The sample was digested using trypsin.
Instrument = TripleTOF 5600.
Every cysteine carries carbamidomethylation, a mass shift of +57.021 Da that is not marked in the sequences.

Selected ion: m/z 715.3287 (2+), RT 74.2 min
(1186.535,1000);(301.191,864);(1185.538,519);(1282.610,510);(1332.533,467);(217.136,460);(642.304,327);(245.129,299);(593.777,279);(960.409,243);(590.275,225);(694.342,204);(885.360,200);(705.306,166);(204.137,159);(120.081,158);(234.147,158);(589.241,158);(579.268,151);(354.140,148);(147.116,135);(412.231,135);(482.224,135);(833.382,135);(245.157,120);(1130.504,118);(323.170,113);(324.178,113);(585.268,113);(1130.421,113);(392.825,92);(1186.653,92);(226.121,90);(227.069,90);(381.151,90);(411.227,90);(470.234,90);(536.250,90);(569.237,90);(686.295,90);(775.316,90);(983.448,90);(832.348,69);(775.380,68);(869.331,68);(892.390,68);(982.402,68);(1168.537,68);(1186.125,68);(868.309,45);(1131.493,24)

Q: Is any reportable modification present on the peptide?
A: No, none.

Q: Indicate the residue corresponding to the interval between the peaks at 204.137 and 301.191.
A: The spacing comes out at 97.054. That corresponds to proline (P), residue mass 97.053.

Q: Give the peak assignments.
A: 120.081 (immonium F), 204.137 (y2), 217.136 (a2), 245.129 (b2), 301.191 (y3), 323.170 (PPQ internal), 470.234 (b4), 686.295 (y6-H2O), 832.348 (y7), 960.409 (y8), 1185.538 (y10), 1282.610 (y11)

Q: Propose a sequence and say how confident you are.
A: FPPQQQDCQPGK (confidence 0.99)

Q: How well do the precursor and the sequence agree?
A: Computed m/z 715.3301, giving -1.9 ppm error.

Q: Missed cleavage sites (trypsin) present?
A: No missed sites.